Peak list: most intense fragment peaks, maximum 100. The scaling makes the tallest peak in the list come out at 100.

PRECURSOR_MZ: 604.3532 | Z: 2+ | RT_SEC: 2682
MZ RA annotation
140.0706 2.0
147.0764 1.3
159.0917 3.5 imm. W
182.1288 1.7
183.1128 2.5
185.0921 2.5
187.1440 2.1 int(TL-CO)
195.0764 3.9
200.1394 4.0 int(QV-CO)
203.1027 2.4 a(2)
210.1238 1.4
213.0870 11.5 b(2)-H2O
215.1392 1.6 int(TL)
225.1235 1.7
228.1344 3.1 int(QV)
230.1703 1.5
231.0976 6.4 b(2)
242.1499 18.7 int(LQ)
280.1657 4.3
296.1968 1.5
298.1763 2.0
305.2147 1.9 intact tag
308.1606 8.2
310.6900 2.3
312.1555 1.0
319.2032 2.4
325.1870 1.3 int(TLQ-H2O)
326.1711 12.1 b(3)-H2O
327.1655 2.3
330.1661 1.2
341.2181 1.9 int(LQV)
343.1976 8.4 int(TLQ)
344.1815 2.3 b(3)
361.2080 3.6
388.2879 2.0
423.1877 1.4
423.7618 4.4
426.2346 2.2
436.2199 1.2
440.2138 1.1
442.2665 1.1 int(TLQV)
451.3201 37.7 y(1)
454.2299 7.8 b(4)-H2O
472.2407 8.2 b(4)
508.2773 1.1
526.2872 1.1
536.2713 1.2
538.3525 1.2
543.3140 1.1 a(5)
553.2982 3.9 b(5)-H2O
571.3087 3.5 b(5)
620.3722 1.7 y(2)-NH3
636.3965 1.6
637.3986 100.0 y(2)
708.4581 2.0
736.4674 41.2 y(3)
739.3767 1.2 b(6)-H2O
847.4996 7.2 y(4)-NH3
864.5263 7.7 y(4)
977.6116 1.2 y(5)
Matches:
1. ETLQVWK(+304.21)	0.99
Modifications: a TMTpro tag on K7; Molecular formula: C50[13C]7H91N11[15N]2O15; Error: -1.2 ppm; Bonds covered: 5 of 6; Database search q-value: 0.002; From protein: N-acylglucosamine 2-epimerase (Renbp, P82343); Position in protein: 6-12; Observed mass: 1206.692 Da

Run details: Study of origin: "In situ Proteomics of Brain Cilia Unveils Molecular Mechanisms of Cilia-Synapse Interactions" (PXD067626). Origin (species): Mus musculus. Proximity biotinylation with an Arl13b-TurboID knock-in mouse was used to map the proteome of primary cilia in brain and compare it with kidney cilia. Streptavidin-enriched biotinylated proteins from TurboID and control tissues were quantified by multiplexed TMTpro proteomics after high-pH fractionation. Conditions of this sample: extract: streptavidin-enriched biotinylated proteins; fraction: fraction 5. Digestion enzyme: trypsin. Ion dissociation was performed by HCD.